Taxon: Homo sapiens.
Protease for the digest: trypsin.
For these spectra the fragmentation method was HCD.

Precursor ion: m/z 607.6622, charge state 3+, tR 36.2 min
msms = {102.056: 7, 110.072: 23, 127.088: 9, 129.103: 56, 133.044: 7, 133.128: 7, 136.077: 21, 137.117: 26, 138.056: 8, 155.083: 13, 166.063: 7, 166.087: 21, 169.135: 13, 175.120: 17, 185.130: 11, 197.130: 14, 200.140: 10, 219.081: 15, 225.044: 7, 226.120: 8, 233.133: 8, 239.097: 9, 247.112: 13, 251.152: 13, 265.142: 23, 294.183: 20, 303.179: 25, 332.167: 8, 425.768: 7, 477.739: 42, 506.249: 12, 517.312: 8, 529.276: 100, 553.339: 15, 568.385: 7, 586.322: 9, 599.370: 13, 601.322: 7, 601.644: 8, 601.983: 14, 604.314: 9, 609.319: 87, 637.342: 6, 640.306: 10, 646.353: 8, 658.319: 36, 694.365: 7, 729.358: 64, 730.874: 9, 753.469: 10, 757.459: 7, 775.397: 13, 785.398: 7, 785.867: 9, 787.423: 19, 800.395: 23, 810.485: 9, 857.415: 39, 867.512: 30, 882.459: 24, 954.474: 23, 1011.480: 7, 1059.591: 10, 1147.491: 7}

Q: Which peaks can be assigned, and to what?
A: 175.120 is y1 +R, 303.179 is y2 +Q, 529.276 is y4 +PE, 265.142 is y4^2+, 658.319 is y5 +E, 729.358 is y6 +A, 800.395 is y7 +A, 857.415 is y8 +G, 954.474 is y9 +P, 477.739 is y9^2+, 1011.480 is y10 +G, 506.249 is y10^2+, 200.140 is b2 +AK, 568.385 is b6, 810.485 is b10, 867.512 is b11 +G, 640.306 is y5-H2O, 601.983 is precursor-NH3^3+, 127.088 is internal GP-CO, 155.083 is internal GP, 185.130 is internal LA, 226.120 is internal AGP, 102.056 is imm(E)

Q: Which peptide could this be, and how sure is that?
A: AKLAALGGGAGPGAAEPEQR (secure, 99%)

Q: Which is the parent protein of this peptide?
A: Taperin (TPRN, Q4KMQ1), residues 28 to 47.